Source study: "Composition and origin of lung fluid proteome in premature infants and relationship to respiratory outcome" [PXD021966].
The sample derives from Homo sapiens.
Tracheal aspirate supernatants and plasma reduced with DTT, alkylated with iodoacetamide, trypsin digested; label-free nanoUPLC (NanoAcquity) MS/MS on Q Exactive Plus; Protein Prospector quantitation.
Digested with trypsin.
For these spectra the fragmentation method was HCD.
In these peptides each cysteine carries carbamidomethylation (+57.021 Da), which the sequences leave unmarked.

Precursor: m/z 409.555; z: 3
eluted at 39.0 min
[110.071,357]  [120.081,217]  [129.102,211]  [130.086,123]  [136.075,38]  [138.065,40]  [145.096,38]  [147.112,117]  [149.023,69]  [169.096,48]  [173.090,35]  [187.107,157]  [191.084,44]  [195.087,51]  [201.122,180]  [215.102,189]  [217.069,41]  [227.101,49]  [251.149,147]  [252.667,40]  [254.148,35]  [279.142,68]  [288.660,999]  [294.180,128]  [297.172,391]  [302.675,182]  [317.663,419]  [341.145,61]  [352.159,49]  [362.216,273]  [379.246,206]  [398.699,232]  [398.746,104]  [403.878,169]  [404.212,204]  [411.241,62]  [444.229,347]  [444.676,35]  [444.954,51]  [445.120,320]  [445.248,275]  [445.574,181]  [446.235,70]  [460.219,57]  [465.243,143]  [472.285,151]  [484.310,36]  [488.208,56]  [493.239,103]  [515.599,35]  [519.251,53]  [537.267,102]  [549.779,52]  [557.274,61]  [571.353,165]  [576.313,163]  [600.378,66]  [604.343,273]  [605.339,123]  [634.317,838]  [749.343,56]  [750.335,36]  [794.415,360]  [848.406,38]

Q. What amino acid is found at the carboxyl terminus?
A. Lysine, written K.

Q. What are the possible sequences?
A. KLHVDPENFK, probability 0.99

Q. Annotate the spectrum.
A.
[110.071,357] [Imm-H]  [120.081,217] [Imm-F]  [129.102,211] [y1-H2O]  [130.086,123] [y1-NH3]  [136.075,38] [unassigned]  [138.065,40] [unassigned]  [145.096,38] [unassigned]  [147.112,117] [y1]  [149.023,69] [unassigned]  [169.096,48] [unassigned]  [173.090,35] [unassigned]  [187.107,157] [VD-CO internal]  [191.084,44] [unassigned]  [195.087,51] [unassigned]  [201.122,180] [unassigned]  [215.102,189] [VD internal]  [217.069,41] [unassigned]  [227.101,49] [PE internal]  [251.149,147] [LH internal]  [252.667,40] [unassigned]  [254.148,35] [unassigned]  [279.142,68] [unassigned]  [288.660,999] [b5-NH3^2]  [294.180,128] [y2]  [297.172,391] [b5^2]  [302.675,182] [unassigned]  [317.663,419] [y5^2]  [341.145,61] [PEN internal]  [352.159,49] [HVD internal]  [362.216,273] [b3-NH3]  [379.246,206] [b3]  [398.699,232] [unassigned]  [398.746,104] [unassigned]  [403.878,169] [parent-NH3^3]  [404.212,204] [parent-NH3^3 iso1]  [411.241,62] [unassigned]  [444.229,347] [unassigned]  [444.676,35] [unassigned]  [444.954,51] [unassigned]  [445.120,320] [unassigned]  [445.248,275] [unassigned]  [445.574,181] [unassigned]  [446.235,70] [unassigned]  [460.219,57] [unassigned]  [465.243,143] [LHVD internal]  [472.285,151] [unassigned]  [484.310,36] [unassigned]  [488.208,56] [unassigned]  [493.239,103] [y8^2]  [515.599,35] [unassigned]  [519.251,53] [y4-H2O]  [537.267,102] [y4]  [549.779,52] [y9^2]  [557.274,61] [unassigned]  [571.353,165] [unassigned]  [576.313,163] [b5-NH3]  [600.378,66] [unassigned]  [604.343,273] [unassigned]  [605.339,123] [unassigned]  [634.317,838] [y5]  [749.343,56] [y6]  [750.335,36] [unassigned]  [794.415,360] [unassigned]  [848.406,38] [y7]

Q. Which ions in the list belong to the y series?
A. y1, y2, y4, y5, y6, y7, y8 and y9.

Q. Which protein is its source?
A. Hemoglobin subunit gamma-2 (HBG2, P69892), residues 96 to 105; number of other genes with the same peptide: 3.

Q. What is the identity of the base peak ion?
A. The identity of the m/z 288.660 peak is b5-NH3^2: the first 5 residues (KLHVD), charge 2+ after loss of ammonia.

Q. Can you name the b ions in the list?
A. b3 and b5.